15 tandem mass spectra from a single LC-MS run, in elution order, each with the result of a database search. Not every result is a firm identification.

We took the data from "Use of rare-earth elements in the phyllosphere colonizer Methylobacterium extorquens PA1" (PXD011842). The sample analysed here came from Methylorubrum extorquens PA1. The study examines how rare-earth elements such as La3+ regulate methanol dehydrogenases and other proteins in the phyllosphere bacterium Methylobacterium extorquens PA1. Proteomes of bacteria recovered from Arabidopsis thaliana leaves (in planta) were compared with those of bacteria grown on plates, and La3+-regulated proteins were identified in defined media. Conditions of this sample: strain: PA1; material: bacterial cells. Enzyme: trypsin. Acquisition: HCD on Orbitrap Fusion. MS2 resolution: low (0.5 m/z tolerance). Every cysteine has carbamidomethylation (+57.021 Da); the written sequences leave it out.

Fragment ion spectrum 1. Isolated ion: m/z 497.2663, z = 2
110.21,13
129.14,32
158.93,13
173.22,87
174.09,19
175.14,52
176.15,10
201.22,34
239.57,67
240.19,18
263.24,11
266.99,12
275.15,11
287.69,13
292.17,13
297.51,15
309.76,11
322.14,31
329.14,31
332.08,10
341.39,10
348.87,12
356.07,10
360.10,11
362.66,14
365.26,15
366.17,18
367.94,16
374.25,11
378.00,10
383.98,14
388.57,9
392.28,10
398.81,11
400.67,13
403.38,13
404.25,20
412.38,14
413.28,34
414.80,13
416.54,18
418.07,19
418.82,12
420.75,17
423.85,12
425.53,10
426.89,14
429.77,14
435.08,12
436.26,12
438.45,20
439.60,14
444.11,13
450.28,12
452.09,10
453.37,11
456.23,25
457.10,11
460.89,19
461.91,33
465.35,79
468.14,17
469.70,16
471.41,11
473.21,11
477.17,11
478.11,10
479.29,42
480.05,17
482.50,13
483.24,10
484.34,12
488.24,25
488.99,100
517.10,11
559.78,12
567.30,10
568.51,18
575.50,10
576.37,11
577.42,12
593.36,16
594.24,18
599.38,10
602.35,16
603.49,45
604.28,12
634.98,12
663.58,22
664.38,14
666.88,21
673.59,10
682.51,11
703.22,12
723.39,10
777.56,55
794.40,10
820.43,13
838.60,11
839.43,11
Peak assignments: 175.14 -> y1, 603.49 -> y5, 129.14 -> a2, 418.07 -> y3, 576.37 -> b6
Putative IDs:
1. VGFSNASRR (tentative, 45%)

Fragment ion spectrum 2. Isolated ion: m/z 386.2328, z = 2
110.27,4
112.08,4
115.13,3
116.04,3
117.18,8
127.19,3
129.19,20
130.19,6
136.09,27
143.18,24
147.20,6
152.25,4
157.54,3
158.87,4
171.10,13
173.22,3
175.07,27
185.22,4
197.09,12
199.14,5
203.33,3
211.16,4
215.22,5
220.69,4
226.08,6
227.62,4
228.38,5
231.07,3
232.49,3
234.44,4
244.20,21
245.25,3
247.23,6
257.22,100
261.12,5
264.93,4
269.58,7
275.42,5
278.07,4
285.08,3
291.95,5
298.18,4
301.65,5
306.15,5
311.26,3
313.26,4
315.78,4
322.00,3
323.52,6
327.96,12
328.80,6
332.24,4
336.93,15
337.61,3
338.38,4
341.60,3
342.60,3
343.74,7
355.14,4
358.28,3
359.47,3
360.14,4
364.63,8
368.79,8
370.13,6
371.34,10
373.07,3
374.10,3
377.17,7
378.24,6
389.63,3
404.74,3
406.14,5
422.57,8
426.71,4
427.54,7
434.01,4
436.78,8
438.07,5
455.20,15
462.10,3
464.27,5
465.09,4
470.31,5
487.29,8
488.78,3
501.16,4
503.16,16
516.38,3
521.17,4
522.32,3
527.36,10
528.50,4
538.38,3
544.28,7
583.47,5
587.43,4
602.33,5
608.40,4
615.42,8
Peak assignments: none made
Putative IDs: no reliable match

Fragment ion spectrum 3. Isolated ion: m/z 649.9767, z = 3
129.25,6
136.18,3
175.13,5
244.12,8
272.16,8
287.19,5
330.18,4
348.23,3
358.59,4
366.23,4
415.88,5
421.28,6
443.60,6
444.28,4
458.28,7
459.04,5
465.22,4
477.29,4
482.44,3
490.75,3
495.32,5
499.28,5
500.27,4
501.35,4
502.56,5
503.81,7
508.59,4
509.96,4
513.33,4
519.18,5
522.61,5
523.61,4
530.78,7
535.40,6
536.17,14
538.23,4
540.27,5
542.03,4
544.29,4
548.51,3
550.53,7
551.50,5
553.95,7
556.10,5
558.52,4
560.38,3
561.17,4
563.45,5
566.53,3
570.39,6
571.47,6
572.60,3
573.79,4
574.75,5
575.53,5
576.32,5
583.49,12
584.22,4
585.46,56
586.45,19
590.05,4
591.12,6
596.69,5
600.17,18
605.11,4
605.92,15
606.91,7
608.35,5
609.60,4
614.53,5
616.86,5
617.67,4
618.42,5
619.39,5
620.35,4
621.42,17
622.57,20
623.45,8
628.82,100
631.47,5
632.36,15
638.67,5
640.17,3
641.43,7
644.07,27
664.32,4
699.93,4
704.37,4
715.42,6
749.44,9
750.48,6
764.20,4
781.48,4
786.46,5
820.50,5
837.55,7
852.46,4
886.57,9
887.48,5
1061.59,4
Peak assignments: 644.07 -> prec-18^3, 600.17 -> b10^2, 621.42 -> y5, 749.44 -> y6, 886.57 -> y7, 244.12 -> b2, 458.28 -> b4, 715.42 -> b6, 750.48 -> y6 isotope, 421.28 -> y3, 887.48 -> y7 isotope, 786.46 -> b7, 616.86 -> y10^2, 175.13 -> y1, 852.46 -> y14^2, 1061.59 -> b9
Putative IDs:
1. SRDVQEAM[Oxidation]QHQAEFVR via the M+1 peak (fairly confident, 90%)

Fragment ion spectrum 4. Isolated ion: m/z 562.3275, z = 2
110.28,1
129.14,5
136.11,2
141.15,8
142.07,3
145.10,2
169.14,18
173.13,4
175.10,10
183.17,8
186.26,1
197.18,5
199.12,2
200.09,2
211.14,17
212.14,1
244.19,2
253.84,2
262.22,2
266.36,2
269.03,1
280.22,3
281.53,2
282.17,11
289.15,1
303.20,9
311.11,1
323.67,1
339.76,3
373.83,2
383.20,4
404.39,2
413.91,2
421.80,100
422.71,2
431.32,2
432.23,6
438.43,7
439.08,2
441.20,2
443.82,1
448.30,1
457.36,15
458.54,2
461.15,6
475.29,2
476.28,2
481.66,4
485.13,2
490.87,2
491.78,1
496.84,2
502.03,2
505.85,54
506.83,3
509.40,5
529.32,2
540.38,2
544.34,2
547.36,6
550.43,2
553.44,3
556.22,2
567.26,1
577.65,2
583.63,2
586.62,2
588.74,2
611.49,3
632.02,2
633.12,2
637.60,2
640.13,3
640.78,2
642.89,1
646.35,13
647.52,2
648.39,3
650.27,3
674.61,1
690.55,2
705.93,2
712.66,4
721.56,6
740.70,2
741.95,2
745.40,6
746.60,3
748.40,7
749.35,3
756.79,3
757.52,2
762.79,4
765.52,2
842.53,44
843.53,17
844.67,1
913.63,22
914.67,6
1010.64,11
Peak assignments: none made
Putative IDs: no peptide assigned

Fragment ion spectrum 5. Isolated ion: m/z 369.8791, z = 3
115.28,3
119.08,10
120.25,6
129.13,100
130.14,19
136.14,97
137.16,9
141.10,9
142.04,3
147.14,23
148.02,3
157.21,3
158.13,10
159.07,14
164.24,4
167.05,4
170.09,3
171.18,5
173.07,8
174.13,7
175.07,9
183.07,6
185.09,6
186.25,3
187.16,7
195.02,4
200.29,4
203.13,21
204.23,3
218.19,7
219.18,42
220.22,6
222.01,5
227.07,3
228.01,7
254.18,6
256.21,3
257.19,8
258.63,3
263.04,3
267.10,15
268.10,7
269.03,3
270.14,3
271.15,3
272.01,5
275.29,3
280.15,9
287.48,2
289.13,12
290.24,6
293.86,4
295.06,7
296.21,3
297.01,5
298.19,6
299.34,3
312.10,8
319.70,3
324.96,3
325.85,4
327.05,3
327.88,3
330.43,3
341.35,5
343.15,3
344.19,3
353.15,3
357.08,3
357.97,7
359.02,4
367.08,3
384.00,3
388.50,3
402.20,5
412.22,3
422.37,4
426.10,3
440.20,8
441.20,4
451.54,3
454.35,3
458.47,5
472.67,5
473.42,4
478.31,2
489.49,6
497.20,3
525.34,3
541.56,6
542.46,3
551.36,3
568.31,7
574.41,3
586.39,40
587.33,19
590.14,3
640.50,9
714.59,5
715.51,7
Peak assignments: 129.13 -> y1-18, 136.14 -> Imm-Y, 586.39 -> y6, 147.14 -> y1, 587.33 -> y6 isotope, 267.10 -> a2, 289.13 -> y3, 295.06 -> b2, 218.19 -> y2
Putative IDs:
1. YMVKPSLAAK (confident, 99%)
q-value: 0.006; Protein: Uncharacterized protein (Mchl_3123, B7KS76)

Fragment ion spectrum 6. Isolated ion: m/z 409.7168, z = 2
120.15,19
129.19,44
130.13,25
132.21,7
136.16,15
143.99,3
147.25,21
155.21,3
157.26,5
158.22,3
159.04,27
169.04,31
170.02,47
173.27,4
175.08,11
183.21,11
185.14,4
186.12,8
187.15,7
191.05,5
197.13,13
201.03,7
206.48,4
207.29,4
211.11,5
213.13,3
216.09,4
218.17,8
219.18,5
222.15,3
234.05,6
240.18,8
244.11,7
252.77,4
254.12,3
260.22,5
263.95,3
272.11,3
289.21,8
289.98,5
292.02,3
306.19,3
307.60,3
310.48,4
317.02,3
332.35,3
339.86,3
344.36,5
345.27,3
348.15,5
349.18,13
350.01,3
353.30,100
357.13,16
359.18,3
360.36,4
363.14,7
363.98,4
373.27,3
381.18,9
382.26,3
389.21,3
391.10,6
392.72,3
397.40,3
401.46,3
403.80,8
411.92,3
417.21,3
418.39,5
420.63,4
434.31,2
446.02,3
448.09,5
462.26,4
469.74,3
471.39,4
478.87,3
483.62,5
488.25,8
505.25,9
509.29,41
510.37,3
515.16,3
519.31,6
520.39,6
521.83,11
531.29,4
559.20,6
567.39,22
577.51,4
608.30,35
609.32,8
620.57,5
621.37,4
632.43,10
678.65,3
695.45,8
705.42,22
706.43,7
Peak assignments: 353.30 -> y6^2, 129.19 -> y1-18, 509.29 -> y4, 608.30 -> y5, 705.42 -> y6, 147.25 -> y1, 349.18 -> y3, 183.21 -> a2, 218.17 -> y2, 609.32 -> y5 isotope, 706.43 -> y6 isotope, 211.11 -> b2, 350.01 -> y3 isotope, 510.37 -> y4 isotope
Putative IDs:
1. LPVCMAK (fairly confident, 95%)
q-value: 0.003; Protein: Formate--tetrahydrofolate ligase (fhs, A9VZT0)

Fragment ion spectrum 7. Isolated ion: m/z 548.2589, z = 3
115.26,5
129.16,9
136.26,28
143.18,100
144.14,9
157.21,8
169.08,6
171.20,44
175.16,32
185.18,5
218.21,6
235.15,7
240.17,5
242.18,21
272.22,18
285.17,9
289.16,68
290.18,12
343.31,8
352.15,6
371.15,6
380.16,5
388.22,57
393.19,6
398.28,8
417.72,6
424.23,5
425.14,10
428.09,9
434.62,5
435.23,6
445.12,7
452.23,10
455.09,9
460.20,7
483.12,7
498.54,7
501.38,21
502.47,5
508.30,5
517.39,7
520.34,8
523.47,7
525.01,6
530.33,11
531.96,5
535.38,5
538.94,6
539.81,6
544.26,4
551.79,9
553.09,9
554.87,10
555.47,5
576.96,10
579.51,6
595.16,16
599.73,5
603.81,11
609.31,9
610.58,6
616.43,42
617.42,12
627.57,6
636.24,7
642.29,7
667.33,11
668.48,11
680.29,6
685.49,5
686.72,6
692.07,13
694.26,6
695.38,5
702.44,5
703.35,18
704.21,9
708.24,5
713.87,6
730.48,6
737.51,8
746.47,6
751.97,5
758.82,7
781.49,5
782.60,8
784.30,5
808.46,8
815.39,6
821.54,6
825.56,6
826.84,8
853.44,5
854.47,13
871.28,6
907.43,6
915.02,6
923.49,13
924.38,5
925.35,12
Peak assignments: none made
Putative IDs: unknown

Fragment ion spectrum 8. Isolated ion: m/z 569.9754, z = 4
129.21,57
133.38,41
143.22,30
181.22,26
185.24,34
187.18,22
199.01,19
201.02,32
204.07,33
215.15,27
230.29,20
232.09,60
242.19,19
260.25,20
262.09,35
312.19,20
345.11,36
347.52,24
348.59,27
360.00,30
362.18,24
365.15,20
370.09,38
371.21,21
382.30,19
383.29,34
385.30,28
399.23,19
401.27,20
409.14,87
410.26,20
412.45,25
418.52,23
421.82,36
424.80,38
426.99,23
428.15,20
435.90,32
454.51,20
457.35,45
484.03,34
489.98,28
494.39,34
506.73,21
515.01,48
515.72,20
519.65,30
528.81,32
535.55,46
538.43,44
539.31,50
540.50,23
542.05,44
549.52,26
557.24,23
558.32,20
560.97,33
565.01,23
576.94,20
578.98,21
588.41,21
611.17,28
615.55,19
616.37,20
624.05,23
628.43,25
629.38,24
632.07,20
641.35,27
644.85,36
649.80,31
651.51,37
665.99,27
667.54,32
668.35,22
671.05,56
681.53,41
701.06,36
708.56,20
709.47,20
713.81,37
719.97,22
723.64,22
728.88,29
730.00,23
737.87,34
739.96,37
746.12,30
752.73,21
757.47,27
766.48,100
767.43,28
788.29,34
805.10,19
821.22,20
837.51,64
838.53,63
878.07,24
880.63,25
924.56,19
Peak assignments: none made
Putative IDs: no confident match

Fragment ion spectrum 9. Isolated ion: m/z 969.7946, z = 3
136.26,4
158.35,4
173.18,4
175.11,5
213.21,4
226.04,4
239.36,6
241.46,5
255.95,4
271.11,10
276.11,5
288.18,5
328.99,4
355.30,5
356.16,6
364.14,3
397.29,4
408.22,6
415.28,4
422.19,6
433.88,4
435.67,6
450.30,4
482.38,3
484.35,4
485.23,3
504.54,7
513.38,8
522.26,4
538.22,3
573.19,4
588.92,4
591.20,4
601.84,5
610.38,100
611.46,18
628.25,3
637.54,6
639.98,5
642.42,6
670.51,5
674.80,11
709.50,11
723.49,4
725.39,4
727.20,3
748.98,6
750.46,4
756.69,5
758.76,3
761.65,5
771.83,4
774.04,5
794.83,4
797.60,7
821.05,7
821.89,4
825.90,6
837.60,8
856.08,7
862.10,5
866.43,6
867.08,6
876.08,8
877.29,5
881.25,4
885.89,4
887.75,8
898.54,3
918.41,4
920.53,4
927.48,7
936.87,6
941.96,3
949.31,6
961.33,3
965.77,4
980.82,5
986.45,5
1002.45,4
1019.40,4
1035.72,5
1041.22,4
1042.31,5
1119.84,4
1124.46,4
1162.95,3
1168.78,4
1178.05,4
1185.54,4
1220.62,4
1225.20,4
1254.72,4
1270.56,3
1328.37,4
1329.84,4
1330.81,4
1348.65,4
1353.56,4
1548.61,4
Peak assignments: none made
Putative IDs: unidentified

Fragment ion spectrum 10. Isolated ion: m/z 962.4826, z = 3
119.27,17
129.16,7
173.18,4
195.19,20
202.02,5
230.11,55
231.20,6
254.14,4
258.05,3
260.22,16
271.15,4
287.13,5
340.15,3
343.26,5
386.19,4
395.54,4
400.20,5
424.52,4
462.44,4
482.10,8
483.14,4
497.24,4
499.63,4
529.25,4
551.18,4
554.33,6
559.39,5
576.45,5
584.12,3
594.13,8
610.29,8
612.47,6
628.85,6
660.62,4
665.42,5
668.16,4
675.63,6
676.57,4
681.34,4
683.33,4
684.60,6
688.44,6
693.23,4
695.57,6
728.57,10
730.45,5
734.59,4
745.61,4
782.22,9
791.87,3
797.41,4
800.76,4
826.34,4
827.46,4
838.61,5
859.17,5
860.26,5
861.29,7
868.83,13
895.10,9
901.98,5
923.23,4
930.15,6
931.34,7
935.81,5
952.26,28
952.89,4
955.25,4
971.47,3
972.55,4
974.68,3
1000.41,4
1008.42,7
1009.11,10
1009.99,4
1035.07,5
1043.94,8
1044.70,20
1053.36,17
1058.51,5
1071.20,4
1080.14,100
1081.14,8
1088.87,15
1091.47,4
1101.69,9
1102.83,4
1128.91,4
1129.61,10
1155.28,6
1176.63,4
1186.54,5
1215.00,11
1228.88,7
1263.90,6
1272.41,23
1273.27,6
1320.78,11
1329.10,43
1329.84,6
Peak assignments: none made
Putative IDs: no peptide assigned

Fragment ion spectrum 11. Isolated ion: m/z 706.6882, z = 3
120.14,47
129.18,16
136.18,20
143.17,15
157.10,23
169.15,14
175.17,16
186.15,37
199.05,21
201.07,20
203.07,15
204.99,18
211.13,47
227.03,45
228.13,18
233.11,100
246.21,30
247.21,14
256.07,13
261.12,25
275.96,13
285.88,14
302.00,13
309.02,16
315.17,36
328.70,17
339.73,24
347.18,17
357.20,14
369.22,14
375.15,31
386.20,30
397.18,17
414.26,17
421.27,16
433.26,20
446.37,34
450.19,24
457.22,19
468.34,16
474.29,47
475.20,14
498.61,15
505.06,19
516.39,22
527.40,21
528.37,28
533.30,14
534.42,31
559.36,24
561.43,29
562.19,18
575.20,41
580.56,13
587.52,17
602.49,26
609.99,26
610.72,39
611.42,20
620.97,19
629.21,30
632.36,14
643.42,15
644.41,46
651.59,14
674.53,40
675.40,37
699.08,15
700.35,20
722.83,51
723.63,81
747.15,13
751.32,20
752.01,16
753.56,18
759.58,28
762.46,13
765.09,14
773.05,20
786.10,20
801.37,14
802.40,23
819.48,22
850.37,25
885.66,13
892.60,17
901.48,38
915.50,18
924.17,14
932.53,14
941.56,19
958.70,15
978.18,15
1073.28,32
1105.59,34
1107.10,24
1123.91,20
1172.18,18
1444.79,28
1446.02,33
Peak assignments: none made
Putative IDs: no reliable match

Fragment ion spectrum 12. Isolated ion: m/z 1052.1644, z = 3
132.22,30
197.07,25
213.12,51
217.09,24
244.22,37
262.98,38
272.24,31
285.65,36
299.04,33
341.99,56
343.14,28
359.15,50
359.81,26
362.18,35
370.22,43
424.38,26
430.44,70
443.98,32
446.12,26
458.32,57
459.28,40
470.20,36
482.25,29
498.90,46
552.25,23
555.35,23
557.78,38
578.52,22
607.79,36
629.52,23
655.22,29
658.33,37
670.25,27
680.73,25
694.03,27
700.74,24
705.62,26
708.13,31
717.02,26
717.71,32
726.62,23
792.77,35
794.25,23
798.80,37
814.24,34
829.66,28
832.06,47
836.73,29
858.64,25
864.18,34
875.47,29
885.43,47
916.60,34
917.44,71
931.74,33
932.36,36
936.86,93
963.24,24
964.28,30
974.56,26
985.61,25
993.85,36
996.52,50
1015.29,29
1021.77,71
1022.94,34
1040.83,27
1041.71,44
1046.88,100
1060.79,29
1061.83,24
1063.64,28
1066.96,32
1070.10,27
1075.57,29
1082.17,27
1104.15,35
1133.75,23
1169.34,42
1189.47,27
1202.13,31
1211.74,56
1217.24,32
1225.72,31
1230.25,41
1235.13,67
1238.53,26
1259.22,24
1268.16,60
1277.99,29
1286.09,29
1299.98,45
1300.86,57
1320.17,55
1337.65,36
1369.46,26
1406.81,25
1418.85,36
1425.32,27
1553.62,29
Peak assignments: none made
Putative IDs: no reliable match

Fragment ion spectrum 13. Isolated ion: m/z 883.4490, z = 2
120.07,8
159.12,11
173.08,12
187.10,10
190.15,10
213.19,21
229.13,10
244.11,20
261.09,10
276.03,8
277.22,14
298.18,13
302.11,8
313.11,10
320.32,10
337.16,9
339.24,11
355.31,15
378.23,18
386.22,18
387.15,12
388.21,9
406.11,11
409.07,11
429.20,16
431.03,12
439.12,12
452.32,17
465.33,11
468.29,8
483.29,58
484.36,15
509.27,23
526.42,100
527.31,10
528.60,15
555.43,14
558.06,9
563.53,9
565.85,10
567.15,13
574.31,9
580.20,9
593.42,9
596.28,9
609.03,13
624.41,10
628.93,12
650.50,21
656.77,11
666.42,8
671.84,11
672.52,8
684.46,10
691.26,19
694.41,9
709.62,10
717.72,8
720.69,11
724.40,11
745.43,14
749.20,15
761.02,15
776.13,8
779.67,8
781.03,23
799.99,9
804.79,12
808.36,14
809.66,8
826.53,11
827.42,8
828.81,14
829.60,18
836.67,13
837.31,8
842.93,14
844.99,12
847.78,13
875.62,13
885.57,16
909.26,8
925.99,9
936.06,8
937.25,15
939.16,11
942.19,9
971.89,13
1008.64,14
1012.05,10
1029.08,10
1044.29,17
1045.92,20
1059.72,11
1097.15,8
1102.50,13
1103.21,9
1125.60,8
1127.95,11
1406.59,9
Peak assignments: none made
Putative IDs: none found

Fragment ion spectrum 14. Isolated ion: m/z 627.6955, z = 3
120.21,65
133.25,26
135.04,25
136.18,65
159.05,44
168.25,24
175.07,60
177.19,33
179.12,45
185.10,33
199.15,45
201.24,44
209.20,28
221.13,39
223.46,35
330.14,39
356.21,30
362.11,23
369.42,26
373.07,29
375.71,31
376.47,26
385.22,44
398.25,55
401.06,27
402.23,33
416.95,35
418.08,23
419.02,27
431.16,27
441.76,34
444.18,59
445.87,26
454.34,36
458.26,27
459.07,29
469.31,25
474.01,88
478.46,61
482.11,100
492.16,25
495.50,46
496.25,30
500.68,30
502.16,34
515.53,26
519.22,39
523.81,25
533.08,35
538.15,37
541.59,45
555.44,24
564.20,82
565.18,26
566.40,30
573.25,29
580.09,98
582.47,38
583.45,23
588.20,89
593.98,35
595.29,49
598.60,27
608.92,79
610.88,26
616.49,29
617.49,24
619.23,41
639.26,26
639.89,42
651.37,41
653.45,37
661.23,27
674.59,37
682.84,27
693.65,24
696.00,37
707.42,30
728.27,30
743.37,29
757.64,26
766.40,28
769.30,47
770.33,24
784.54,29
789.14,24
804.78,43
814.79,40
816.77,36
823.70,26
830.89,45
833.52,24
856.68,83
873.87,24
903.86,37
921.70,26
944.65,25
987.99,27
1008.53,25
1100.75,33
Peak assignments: none made
Putative IDs: unknown

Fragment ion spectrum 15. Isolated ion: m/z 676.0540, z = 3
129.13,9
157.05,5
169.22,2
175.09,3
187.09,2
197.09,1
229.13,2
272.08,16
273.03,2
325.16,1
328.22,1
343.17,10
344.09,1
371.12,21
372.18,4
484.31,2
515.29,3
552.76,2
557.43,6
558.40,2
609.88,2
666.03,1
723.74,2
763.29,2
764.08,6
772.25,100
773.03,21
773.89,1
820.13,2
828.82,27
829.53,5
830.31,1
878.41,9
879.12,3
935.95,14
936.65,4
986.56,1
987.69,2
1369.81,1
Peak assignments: none made
Putative IDs: no reliable match